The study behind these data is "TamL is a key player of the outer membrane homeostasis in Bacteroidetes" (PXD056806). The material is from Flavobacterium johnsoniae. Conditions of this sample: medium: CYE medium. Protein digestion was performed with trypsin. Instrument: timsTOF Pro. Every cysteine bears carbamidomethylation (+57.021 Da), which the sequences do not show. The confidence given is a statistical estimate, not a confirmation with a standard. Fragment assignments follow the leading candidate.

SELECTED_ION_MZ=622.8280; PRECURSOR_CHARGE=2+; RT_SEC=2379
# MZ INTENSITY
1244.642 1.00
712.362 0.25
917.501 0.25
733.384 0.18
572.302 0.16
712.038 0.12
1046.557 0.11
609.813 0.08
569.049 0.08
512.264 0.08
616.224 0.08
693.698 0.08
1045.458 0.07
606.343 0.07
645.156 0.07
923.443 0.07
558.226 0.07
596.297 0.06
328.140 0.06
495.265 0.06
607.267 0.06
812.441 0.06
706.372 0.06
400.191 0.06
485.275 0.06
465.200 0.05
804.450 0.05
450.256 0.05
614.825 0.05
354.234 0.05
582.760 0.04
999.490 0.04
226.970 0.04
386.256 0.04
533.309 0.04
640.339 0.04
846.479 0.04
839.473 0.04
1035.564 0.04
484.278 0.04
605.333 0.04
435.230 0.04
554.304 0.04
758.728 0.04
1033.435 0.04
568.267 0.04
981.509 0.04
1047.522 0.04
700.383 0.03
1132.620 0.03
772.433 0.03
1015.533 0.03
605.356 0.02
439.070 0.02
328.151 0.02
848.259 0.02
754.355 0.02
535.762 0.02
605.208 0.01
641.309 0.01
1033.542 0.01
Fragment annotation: [(328.15, "b3+"), (450.26, "y9-H2O++"), (484.28, "a5+"), (512.26, "b5+"), (533.31, "y5+"), (572.30, "y11++"), (641.31, "b6+"), (712.36, "b7+"), (733.38, "y7+"), (846.48, "y8+"), (917.50, "y9+"), (999.49, "b10+"), (1046.56, "y10+"), (1244.64, "precursor+")]
Candidate peptides:
1) TPEALEAVSTAR (0.99)
Elemental formula: C52H89N15O20
Calculated mass: 1243.6408 Da
Share of listed intensity explained: 50%
Bonds covered: 8 of 11
Observed mass: 1243.641 Da